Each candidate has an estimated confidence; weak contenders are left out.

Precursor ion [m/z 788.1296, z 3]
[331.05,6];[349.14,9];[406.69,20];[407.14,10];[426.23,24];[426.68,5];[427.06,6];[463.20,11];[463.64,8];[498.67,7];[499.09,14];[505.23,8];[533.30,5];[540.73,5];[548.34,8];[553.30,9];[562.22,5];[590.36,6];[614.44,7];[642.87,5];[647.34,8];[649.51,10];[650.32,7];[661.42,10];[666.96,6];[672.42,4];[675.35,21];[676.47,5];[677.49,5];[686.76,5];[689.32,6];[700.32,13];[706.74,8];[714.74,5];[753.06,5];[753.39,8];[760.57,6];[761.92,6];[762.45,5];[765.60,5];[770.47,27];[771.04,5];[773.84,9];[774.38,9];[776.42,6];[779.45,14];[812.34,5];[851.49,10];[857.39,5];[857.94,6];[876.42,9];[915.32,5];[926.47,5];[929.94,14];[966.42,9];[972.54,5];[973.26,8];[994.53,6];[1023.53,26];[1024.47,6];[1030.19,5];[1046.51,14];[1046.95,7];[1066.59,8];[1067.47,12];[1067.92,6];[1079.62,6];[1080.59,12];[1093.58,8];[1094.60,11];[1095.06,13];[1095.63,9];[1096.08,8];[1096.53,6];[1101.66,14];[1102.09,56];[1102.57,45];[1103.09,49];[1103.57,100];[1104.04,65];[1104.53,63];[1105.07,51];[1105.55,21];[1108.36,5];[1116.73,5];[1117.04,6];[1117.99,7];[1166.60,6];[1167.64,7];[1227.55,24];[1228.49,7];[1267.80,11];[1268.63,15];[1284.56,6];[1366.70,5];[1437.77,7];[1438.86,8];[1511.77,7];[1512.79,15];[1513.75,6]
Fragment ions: b5 2+ 406.69 | y4 2+ 426.23 | b6 2+ 463.20 | b7 2+ 499.09 | b2 505.23 | b8 2+ 548.34 | b3 562.22 | a4 647.34 | b4 675.35 | b4 isotope 676.47 | b5 812.34 | y4 851.49 | y14 2+ 929.94 | y5 966.42 | b13 2+ 972.54 | b14 2+ 1046.51 | y6 1079.62 | b15 2+ 1095.06 | y7 1166.60 | y8 1267.80 | y9 1366.70 | y10 1437.77 | y10 isotope 1438.86 | b12 1511.77
Proposed sequence: (tmtpro)-AEGLHLAVTSIDK(tmtpro)FPR
Probability: 0.90
Other candidates: n/a
Error: +0.2 ppm; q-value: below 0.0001; Protein: 2,3,4,5-tetrahydropyridine-2,6-dicarboxylate N-succinyltransferase (dapD, A0A291Q5Z2); Protein positions: 146-161; Organism: Streptomyces formicae; Measured neutral mass: 2361.367 Da

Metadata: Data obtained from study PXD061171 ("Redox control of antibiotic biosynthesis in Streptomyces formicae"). Material from Streptomyces formicae was analysed. Sample conditions: material: whole-cell biomass; medium: SFM agar; time: 5 days growth. Enzyme used for proteolysis: trypsin. Measured on Orbitrap Eclipse (CID). MS2 resolution: low (0.5 m/z tolerance).